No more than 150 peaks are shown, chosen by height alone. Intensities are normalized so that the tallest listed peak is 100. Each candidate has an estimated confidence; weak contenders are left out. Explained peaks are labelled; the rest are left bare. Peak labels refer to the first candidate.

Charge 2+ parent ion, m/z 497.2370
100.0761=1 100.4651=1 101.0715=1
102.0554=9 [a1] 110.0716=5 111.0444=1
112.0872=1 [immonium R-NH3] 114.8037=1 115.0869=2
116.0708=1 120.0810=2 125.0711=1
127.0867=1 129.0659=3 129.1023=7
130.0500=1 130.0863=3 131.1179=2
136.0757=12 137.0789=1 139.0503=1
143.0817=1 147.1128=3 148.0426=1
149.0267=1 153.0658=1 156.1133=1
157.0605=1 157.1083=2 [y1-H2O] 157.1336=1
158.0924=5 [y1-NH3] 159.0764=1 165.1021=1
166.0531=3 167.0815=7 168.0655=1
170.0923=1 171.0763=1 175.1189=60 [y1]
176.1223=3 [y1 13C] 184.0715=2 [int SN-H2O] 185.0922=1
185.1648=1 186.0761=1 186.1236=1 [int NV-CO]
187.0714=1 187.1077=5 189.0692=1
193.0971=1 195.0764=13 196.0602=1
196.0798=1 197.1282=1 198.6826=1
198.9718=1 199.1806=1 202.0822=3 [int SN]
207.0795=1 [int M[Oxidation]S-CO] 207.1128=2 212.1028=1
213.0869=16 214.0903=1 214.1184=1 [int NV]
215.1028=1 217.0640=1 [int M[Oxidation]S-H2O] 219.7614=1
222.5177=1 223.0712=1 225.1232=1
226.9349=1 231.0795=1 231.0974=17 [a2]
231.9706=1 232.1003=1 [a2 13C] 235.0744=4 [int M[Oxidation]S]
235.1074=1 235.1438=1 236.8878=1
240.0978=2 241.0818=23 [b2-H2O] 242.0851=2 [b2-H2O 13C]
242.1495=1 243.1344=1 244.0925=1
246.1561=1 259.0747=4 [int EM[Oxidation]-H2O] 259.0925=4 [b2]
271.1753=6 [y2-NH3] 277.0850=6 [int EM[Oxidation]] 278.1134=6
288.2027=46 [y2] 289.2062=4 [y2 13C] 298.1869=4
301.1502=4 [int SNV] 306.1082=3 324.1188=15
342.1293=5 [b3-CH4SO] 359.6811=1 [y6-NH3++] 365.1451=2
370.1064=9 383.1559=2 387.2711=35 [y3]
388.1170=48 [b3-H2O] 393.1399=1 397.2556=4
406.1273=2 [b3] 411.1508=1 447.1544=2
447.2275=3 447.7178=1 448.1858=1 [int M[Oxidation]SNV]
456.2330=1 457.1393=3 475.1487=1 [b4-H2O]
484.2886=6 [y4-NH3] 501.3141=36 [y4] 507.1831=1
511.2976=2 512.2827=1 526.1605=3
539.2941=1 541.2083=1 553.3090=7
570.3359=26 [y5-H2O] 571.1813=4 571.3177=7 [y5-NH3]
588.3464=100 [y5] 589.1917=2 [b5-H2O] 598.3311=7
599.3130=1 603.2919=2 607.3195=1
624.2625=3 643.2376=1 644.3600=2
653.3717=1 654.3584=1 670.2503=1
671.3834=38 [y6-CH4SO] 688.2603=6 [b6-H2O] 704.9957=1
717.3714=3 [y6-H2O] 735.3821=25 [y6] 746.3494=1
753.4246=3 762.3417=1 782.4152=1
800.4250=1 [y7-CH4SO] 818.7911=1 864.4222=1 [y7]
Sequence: EEM[Oxidation]SNVLR 99%
PTMs: oxidation on M3
Calculated mass: 992.4597 Da
Precursor mass error: -0.2 ppm
Explained intensity: 71%
Observed mass: 992.459 Da
Order taken from the database: none

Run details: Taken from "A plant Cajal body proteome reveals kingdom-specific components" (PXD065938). Sampled organism(s): Nicotiana benthamiana. The digesting enzyme was trypsin. Fragment peaks have been charge-reduced to 1+ wherever their charge could be determined.